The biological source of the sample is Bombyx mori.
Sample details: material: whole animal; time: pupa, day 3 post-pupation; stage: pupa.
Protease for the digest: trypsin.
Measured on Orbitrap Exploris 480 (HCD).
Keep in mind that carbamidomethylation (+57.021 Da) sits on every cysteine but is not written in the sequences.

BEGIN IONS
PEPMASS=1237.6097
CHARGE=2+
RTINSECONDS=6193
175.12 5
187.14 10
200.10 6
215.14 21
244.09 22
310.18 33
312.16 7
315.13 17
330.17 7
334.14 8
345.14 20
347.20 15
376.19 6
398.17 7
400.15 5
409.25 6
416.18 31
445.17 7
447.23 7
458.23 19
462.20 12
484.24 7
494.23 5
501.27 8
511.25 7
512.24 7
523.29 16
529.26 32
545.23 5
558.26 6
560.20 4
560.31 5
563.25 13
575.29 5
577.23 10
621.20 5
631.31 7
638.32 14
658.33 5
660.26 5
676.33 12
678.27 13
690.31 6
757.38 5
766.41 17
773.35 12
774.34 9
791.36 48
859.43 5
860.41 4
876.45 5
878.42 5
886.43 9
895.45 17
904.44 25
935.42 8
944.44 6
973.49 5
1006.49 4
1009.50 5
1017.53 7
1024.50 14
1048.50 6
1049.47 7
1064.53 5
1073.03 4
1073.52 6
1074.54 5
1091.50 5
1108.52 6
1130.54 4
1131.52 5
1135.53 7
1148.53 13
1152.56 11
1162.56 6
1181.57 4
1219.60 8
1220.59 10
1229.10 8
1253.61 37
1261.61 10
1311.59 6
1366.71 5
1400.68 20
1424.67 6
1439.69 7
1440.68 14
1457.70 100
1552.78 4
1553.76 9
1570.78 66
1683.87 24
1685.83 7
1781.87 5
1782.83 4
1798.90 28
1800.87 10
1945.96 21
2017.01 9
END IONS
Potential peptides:
- ITDQAFDILGFTQEEKDNVYK - 0.50
- LTDQAFDILGFTQEEKDNVYK - 0.50
Leucine and isoleucine cannot be told apart here.
Measured neutral mass: 2473.205 Da
Matched peaks for the leading candidate: a2 (187.14), internal QA (200.10), b2 (215.14), internal DQ (244.09), y2 (310.18), b3-H2O (312.16), internal DQA (315.13), b3 (330.17), internal AFD (334.14), internal TDQ (345.14), internal FDI (376.19), y3 (409.25), internal TDQA (416.18), internal AFDI (447.23), b4 (458.23), internal DQAF (462.20), a5 (501.27), b5-H2O (511.25), b5-NH3 (512.24), y4 (523.29), b5 (529.26), y5 (638.32), b6-H2O (658.33), b6 (676.33), y6 (766.41), b7-H2O (773.35), b7-NH3 (774.34), b7 (791.36), a8 (876.45), b8-H2O (886.43), y7 (895.45), b8 (904.44), y16++ (973.49), y8-H2O (1006.49), b9 (1017.53), y8 (1024.50), y18-NH3++ (1064.53), y18++ (1073.03), b10 (1074.54), y19++ (1130.54), y9-NH3 (1135.53), y9 (1152.56), precursor-NH3++ (1229.10), y10 (1253.61), y11 (1400.68), y12-H2O (1439.69), y12-NH3 (1440.68), y12 (1457.70), y13-H2O (1552.78), y13-NH3 (1553.76), y13 (1570.78), y14 (1683.87), y15-NH3 (1781.87), y15 (1798.90), y16 (1945.96), y17 (2017.01)